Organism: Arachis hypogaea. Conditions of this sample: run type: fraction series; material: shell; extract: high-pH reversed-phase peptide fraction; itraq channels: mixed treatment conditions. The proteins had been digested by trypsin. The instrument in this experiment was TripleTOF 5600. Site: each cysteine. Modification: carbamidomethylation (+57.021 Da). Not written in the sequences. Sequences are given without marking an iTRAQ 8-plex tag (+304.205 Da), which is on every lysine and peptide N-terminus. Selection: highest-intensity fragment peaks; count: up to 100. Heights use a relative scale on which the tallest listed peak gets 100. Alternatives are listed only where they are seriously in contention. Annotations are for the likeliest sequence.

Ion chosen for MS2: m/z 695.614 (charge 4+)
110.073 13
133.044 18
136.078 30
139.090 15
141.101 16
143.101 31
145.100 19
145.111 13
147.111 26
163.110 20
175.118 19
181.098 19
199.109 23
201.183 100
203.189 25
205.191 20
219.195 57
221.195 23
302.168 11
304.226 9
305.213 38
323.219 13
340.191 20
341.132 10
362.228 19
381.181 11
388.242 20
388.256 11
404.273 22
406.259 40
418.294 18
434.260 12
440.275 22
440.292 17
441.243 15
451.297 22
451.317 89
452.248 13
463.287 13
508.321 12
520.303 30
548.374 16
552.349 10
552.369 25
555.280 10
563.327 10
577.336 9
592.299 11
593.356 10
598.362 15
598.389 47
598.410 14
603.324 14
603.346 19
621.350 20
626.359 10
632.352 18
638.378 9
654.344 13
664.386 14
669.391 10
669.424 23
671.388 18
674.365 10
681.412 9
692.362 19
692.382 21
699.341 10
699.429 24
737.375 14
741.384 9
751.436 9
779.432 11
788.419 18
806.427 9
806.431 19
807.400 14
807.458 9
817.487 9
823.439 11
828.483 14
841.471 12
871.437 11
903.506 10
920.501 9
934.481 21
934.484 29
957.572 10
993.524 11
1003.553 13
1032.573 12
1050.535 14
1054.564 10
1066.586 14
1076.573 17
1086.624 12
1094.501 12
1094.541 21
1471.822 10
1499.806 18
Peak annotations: 451.317 is y1 +K; 598.389 is y2 +F; 669.424 is y3 +A; 1032.573 is y6 +ESF; 362.228 is b1 +G; 463.287 is b2 +T; 520.303 is b3 +G; 621.350 is b4 +T; 692.382 is b5 +A; 806.431 is b6 +N; 934.484 is b7 +Q; 1094.501 is b8 +C; 603.346 is b4-H2O; 674.365 is b5-H2O; 788.419 is b6-H2O; 593.356 is a4; 555.280 is internal PTIEGG; 133.044 is immonium C(cam); 305.213 is whole tag
Top hit: GTGTANQCPTIEGGVESFAFK 99%
Theoretical neutral mass: 2778.4108 Da
Share of listed intensity explained: 25%
Observed mass: 2778.427 Da